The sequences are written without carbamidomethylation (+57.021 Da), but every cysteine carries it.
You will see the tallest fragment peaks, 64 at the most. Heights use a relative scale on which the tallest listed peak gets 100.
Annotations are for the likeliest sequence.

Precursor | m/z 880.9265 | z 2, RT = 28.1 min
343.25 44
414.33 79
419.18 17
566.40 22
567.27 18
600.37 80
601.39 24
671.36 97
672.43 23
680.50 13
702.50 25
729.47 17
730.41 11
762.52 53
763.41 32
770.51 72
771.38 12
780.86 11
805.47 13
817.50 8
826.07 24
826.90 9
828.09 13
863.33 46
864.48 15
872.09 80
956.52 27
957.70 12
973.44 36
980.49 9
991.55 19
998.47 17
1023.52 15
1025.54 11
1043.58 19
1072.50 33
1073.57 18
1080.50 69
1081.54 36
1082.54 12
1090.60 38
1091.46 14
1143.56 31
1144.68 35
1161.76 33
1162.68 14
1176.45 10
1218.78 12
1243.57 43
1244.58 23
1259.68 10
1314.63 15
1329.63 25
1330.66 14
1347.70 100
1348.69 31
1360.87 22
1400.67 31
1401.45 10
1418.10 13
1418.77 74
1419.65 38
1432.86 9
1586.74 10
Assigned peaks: b13+ (1347.70), y7+ (671.36), y6+ (600.37), p-H2O++ (872.09), y4+ (414.33), b14+ (1418.77), y8+ (770.51), y3+ (343.25), b10+ (1090.60), b14+ isotope (1419.65), y11+ (1144.68), b11+ (1161.76), b13+ isotope (1348.69), y9+ (956.52), b13-H2O+ (1329.63), y6+ isotope (601.39), y7+ isotope (672.43), y13+ (1360.87), y10+ (1043.58), b9+ (991.55), b10+ isotope (1091.46), b13-H2O+ isotope (1330.66), b11+ isotope (1162.68), b8+ (805.47), y9+ isotope (957.70), b12+ (1218.78), y8+ isotope (771.38), y15++ (780.86), y12+ (1259.68), b16+ (1586.74)
Ranking:
1) SLEATDTSWVAGEAPAR (prob. 0.99)
Molecular formula: C75H117N21O28
Error: +0.4 ppm
Matched intensity: 59%
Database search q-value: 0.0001

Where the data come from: Sample: Eubacterium limosum. Sample conditions: strain: ATCC 8486; genome: CP019962.1; material: cells; treatment: gamma-butyrobetaine as growth substrate; dose: 50 mM; medium: defined anaerobic low salt medium. Digestion enzyme: trypsin. Analysis was carried out on Orbitrap Fusion. Fragment masses are of low resolution, good to about 0.5 m/z.